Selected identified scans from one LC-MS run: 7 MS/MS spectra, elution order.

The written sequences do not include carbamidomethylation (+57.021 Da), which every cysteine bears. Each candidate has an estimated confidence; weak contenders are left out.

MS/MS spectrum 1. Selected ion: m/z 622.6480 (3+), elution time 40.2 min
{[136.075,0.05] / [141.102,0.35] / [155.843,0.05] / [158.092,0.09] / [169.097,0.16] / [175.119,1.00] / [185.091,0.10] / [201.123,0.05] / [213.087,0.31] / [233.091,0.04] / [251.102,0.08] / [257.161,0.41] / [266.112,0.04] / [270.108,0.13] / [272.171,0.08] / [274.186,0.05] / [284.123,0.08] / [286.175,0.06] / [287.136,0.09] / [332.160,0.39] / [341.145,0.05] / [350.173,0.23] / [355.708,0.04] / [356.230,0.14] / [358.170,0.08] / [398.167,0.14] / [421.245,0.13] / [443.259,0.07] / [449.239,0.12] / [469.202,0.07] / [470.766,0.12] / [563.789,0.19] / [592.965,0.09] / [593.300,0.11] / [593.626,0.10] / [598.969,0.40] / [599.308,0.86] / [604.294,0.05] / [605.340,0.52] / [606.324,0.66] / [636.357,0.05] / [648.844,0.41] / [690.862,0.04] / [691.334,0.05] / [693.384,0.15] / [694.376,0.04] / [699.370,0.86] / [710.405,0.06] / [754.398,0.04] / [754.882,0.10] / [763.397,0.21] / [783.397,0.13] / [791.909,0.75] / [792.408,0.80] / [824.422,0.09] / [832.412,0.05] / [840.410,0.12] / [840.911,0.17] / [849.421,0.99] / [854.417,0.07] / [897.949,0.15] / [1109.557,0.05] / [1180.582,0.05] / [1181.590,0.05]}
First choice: APDGQTVAGEVMGPQRPR [0.99]
Measured neutral mass: 1864.922 Da
Ion assignments: 175.119 y1+, 272.171 y2+, 710.405 y6+, 355.708 y6++, 470.766 y8++, 563.789 y10++, 599.308 y11++, 648.844 y12++, 699.370 y13++, 763.397 y14++, 791.909 y15++, 849.421 y16++, 897.949 y17++, 598.969 y17+++, 169.097 b2+, 284.123 b3+, 341.145 b4+, 469.202 b5+, 158.092 y1-NH3+, 636.357 y5-NH3+, 693.384 y6-NH3+, 824.422 y7-NH3+, 1109.557 y10-NH3+, 1180.582 y11-NH3+, 690.862 y13-NH3++, 754.398 y14-H2O++, 754.882 y14-NH3++, 783.397 y15-NH3++, 840.410 y16-H2O++, 840.911 y16-NH3++, 266.112 b3-H2O+, 141.102 a2+, 185.091 int(PD-CO), 201.123 int(TV), 213.087 int(PD), 270.108 int(PDG), 287.136 int(GQT), 398.167 int(PDGQ), 792.408 y15++ M+1, 1181.590 y11-NH3+ M+1

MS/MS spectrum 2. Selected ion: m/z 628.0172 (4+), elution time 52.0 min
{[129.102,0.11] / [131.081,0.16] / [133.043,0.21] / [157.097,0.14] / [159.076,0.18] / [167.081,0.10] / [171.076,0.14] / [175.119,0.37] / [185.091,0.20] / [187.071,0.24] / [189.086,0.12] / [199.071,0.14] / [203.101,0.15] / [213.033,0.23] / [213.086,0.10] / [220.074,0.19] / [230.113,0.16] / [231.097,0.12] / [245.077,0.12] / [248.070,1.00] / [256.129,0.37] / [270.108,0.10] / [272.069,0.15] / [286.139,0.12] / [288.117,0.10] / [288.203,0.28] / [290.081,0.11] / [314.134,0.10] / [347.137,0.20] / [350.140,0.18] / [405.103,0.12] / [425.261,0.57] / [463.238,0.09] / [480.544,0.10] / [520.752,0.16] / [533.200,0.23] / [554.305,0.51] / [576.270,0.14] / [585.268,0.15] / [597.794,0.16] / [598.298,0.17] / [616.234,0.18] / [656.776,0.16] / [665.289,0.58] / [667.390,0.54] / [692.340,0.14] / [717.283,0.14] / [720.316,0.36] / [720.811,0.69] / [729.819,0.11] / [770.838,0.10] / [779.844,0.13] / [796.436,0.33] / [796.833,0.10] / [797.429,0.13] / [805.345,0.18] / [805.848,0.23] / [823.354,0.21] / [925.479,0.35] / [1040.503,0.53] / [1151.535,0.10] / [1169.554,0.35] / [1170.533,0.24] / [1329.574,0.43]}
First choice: SCVGETTESTQCEDEELEHLR [0.99]
Measured neutral mass: 2508.040 Da
Ion assignments: 175.119 y1+, 288.203 y2+, 425.261 y3+, 554.305 y4+, 667.390 y5+, 796.436 y6+, 925.479 y7+, 463.238 y7++, 1040.503 y8+, 520.752 y8++, 1169.554 y9+, 585.268 y9++, 1329.574 y10+, 665.289 y10++, 779.844 y12++, 823.354 y13++, 248.070 b2+, 347.137 b3+, 533.200 b5+, 1151.535 y9-H2O+, 576.270 y9-H2O++, 656.776 y10-NH3++, 720.316 y11-H2O++, 720.811 y11-NH3++, 770.838 y12-H2O++, 616.234 b6-H2O+, 717.283 b7-H2O+, 220.074 a2+, 129.102 int(VG-CO), 157.097 int(VG), 159.076 int(GE-CO), 171.076 int(ST-H2O), 185.091 int(TT-H2O), 187.071 int(GE), 189.086 int(ST), 203.101 int(TT), 213.086 int(ET-H2O), 230.113 int(TQ), 231.097 int(ET), 245.077 int(ED), 270.108 int(GET-H2O), 272.069 int(CE-H2O), 286.139 int(VGE), 288.117 int(GET), 290.081 int(CE), 133.043 Imm-C(cam)

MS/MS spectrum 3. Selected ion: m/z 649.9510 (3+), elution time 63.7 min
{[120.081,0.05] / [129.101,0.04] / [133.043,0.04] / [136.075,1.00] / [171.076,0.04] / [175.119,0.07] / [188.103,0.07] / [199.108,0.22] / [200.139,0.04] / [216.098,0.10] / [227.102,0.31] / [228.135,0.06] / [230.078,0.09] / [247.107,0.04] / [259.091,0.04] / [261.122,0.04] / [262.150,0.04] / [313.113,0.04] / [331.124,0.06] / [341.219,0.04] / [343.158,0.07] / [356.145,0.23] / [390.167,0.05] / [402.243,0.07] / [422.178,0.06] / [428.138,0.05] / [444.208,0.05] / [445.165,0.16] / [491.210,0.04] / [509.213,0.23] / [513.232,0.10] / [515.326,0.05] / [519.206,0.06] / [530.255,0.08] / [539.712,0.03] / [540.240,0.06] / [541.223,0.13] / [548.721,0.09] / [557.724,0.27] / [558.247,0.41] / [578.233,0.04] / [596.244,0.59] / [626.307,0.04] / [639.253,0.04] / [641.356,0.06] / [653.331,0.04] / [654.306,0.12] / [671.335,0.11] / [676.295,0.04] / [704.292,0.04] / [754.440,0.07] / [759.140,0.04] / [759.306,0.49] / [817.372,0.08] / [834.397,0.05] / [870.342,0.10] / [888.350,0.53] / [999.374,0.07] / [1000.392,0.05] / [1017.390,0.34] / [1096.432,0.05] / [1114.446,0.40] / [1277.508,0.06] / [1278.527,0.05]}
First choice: NTDNIIYPEEYSSCSR [0.99]
Measured neutral mass: 1946.831 Da
Ion assignments: 175.119 y1+, 262.150 y2+, 422.178 y3+, 509.213 y4+, 596.244 y5+, 759.306 y6+, 888.350 y7+, 1017.390 y8+, 1114.446 y9+, 557.724 y9++, 1277.508 y10+, 639.253 y10++, 216.098 b2+, 331.124 b3+, 445.165 b4+, 558.247 b5+, 671.335 b6+, 834.397 b7+, 578.233 y5-H2O+, 870.342 y7-H2O+, 999.374 y8-H2O+, 1096.432 y9-H2O+, 548.721 y9-H2O++, 313.113 b3-H2O+, 428.138 b4-NH3+, 540.240 b5-H2O+, 541.223 b5-NH3+, 654.306 b6-NH3+, 817.372 b7-NH3+, 188.103 a2+, 530.255 a5+, 199.108 int(PE-CO), 200.139 int(NI-CO), 227.102 int(PE), 228.135 int(NI), 230.078 int(DN), 259.091 int(EE), 261.122 int(YP), 341.219 int(NII), 343.158 int(DNI), 356.145 int(PEE), 390.167 int(YPE), 444.208 int(TDNI), 519.206 int(YPEE), 133.043 Imm-C(cam), 136.075 Imm-Y

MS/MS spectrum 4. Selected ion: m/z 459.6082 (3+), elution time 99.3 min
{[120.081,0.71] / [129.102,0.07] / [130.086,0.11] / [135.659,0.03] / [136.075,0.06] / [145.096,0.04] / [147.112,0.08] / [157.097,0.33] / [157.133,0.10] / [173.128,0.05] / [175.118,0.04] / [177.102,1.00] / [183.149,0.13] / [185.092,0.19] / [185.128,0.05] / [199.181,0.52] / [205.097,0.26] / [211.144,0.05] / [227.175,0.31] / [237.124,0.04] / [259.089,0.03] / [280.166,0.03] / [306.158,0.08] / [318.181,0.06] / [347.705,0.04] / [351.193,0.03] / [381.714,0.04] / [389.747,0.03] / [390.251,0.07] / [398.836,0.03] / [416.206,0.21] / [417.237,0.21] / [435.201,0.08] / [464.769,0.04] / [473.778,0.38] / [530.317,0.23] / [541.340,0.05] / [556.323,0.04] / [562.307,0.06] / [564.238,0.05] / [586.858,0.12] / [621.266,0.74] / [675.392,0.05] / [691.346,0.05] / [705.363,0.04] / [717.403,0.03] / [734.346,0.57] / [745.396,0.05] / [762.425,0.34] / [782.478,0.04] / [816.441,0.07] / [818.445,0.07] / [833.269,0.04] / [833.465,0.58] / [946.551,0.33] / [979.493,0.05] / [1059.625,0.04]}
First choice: GFLLLASLRQMK [0.99]
Measured neutral mass: 1375.803 Da
Ion assignments: 147.112 y1+, 562.307 y4+, 675.392 y5+, 762.425 y6+, 381.714 y6++, 833.465 y7+, 417.237 y7++, 946.551 y8+, 473.778 y8++, 1059.625 y9+, 530.317 y9++, 586.858 y10++, 205.097 b2+, 318.181 b3+, 129.102 y1-H2O+, 130.086 y1-NH3+, 745.396 y6-NH3+, 816.441 y7-NH3+, 464.769 y8-H2O++, 541.340 b10-H2O++, 177.102 a2+, 157.133 int(LA-CO), 185.128 int(LA), 199.181 int(LL-CO), 227.175 int(LL), 416.206 int(RQM), 120.081 Imm-F

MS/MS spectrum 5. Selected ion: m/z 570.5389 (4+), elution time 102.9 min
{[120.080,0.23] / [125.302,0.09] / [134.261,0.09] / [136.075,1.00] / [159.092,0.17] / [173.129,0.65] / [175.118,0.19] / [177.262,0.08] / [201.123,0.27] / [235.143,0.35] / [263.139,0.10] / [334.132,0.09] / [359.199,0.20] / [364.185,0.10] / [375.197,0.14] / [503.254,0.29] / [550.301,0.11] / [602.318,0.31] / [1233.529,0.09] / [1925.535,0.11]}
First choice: SLYVSATVILHSGSDM(+15.99)VQAER [0.90]
Measured neutral mass: 2278.126 Da
Ion assignments: 175.118 y1+, 375.197 y3+, 503.254 y4+, 602.318 y5+, 201.123 b2+, 364.185 b3+, 173.129 a2+, 235.143 int(YV-CO), 263.139 int(YV), 136.075 Imm-Y

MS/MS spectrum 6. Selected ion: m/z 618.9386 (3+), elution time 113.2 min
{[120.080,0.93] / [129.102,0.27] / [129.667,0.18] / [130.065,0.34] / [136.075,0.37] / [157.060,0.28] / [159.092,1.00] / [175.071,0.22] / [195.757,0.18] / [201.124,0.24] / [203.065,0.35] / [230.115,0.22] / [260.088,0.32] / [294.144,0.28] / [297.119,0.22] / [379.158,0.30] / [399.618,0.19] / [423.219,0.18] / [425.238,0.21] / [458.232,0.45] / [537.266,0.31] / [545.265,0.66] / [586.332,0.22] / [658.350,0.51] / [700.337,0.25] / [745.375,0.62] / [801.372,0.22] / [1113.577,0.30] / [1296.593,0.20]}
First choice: SDGFLWCSTTYNFEK [0.90]
Measured neutral mass: 1853.794 Da
Ion assignments: 423.219 y3+, 537.266 y4+, 700.337 y5+, 801.372 y6+, 203.065 b2+, 260.088 b3+, 129.102 y1-H2O+, 175.071 a2+, 379.158 int(TYN), 120.080 Imm-F, 136.075 Imm-Y, 159.092 Imm-W

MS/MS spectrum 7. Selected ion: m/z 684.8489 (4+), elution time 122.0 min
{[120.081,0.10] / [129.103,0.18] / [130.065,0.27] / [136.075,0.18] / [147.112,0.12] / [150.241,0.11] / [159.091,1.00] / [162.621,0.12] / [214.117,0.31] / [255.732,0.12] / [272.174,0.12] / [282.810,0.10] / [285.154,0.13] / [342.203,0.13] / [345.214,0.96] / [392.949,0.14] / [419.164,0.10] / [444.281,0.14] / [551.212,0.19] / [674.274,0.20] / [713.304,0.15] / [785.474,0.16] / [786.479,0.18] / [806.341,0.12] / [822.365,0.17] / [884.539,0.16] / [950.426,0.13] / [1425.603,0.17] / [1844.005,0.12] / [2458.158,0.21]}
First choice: VNAWTSGHNDQSQWLQVDLLVPTK [0.90]
Measured neutral mass: 2735.366 Da
Ion assignments: 147.112 y1+, 345.214 y3+, 444.281 y4+, 785.474 y7+, 884.539 y8+, 214.117 b2+, 285.154 b3+, 1425.603 b13+, 713.304 b13++, 806.341 b14++, 129.103 y1-H2O+, 342.203 int(DLL), 159.091 Imm-W

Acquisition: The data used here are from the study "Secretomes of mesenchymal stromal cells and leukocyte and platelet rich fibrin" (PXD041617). Derived from Homo sapiens. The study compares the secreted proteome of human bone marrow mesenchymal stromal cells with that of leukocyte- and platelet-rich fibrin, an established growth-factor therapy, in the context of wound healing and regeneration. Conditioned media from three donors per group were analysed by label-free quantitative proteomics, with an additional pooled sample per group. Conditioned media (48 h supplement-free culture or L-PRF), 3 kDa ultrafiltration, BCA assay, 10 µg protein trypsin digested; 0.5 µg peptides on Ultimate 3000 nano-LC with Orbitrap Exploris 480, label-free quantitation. The sample: material: L-PRF conditioned medium; extract: conditioned medium, 3 kDa ultrafiltration. The protease used was trypsin. Frag. method: HCD.